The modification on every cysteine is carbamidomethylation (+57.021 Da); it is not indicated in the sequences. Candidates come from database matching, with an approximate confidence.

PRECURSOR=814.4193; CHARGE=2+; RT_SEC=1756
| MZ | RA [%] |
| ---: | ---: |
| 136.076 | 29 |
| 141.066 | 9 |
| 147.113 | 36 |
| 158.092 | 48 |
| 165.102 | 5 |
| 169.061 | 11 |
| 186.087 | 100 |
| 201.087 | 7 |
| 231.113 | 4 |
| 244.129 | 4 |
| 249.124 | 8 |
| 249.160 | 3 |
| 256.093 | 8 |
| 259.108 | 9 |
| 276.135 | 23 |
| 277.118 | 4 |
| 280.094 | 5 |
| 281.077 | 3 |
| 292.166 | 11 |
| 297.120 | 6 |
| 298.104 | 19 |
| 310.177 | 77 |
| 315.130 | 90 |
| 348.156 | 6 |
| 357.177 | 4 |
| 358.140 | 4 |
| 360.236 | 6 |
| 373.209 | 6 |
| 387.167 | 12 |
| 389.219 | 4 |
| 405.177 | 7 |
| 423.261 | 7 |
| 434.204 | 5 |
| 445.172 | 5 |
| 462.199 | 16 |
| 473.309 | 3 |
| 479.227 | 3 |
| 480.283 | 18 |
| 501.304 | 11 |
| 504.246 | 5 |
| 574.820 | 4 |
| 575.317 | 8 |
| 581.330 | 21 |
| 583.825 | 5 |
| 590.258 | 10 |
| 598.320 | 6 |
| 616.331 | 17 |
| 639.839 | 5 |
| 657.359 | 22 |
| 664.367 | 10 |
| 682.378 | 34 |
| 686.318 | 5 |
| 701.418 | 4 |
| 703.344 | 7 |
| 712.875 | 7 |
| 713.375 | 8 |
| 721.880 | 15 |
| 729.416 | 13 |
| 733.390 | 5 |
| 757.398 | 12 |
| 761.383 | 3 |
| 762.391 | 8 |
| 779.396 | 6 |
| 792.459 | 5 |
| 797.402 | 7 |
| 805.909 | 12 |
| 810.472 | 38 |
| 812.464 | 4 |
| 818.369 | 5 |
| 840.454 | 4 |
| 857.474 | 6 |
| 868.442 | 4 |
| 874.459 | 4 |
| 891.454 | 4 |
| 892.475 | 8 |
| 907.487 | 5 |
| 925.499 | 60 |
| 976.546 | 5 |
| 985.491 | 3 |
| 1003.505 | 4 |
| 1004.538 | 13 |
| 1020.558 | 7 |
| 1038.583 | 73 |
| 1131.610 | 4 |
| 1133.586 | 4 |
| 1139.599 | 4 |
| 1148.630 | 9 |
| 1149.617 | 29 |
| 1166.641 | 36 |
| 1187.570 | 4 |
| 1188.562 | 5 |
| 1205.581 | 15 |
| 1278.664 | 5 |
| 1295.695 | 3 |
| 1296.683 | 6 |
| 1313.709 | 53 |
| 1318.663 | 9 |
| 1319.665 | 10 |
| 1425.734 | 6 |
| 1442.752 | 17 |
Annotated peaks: {"136.08": "immonium Y", "147.11": "y1", "158.09": "a2", "169.06": "b2-NH3", "186.09": "b2", "201.09": "internal AE", "244.13": "internal DK", "249.12": "internal EF-CO", "259.11": "internal EF-H2O", "276.14": "internal FQ", "277.12": "internal EF", "292.17": "y2-H2O", "297.12": "b3-H2O", "298.10": "b3-NH3", "310.18": "y2", "315.13": "b3", "348.16": "internal AEF", "357.18": "internal QLD", "373.21": "internal TTGI", "387.17": "internal EFQ-H2O", "389.22": "internal FQL", "405.18": "internal EFQ", "423.26": "y3", "434.20": "a4", "445.17": "b4-NH3", "462.20": "b4", "480.28": "y4", "504.25": "internal FQLD", "574.82": "y10-H2O^2", "575.32": "y10-NH3^2", "581.33": "y5", "583.83": "y10^2", "590.26": "b5", "657.36": "y11^2", "664.37": "y6-H2O", "682.38": "y6", "686.32": "b6-NH3", "703.34": "b6", "712.88": "y12-H2O^2", "713.38": "y12-H2O^2 M+1", "721.88": "y12^2", "757.40": "y13^2", "792.46": "y7-H2O", "805.91": "precursor-NH3^2", "810.47": "y7", "818.37": "b7", "907.49": "y8-H2O", "925.50": "y8", "1038.58": "y9", "1148.63": "y10-H2O", "1149.62": "y10-NH3", "1166.64": "y10", "1187.57": "b11-H2O", "1188.56": "b11-NH3", "1205.58": "b11", "1295.70": "y11-H2O", "1296.68": "y11-NH3", "1313.71": "y11", "1318.66": "b12", "1319.67": "b12 M+1", "1425.73": "y12-NH3", "1442.75": "y12"}
Possible sequences:
#1 NAEFQLDKTTGIYK (99%)
PTMs: none; Chemical formula: C73H114N18O24; Theoretical neutral mass: 1626.8253 Da; Precursor error: -0.8 ppm; Share of listed intensity explained: 84%; Bond coverage: 13 of 13; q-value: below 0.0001; From protein: Hypothetical lipoprotein (Fjoh_3502, A5FE60); Observed mass: 1626.824 Da

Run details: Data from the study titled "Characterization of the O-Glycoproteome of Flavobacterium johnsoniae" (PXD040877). Sampled organism(s): Flavobacterium johnsoniae UW101. Sample details: strain: UW101; extract: SDS-PAGE gel bands, trypsin digest. For digestion, trypsin was used. Source instrument: Orbitrap Fusion Lumos.